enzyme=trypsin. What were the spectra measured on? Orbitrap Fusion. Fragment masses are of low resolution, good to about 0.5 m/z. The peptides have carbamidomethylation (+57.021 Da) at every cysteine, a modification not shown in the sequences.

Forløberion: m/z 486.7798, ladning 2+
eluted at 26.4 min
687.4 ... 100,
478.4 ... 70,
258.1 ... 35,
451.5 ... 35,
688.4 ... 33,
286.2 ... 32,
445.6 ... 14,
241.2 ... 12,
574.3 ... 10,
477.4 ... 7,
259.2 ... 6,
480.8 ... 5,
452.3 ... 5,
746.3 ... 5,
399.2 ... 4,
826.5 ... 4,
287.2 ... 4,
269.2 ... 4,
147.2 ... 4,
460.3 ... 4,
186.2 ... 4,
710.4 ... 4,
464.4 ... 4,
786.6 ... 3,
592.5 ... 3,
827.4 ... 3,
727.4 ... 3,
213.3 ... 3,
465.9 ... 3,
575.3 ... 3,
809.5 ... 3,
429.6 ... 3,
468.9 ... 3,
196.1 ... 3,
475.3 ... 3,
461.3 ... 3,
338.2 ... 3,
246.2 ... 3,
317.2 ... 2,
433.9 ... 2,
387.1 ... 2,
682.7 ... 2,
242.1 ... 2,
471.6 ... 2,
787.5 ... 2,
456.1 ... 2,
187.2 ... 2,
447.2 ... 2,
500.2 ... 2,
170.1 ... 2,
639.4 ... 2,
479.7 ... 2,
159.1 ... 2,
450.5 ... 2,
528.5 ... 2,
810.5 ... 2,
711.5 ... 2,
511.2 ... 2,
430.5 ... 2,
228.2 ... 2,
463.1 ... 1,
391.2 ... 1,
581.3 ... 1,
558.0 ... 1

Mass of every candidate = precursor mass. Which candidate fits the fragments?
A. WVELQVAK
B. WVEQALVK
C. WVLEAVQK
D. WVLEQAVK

Select D (WVLEQAVK).

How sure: 99%
Identified fragments: 147.2 y1, 246.2 y2, 317.2 y3, 574.3 y5, 687.4 y6, 786.6 y7, 286.2 b2, 399.2 b3, 727.4 b6, 826.5 b7, 710.4 b6-NH3, 809.5 b7-NH3, 258.1 a2, 575.3 y5 iso1, 688.4 y6 iso1, 711.5 b6-NH3 iso1, 787.5 y7 iso1, 810.5 b7-NH3 iso1, 827.4 b7 iso1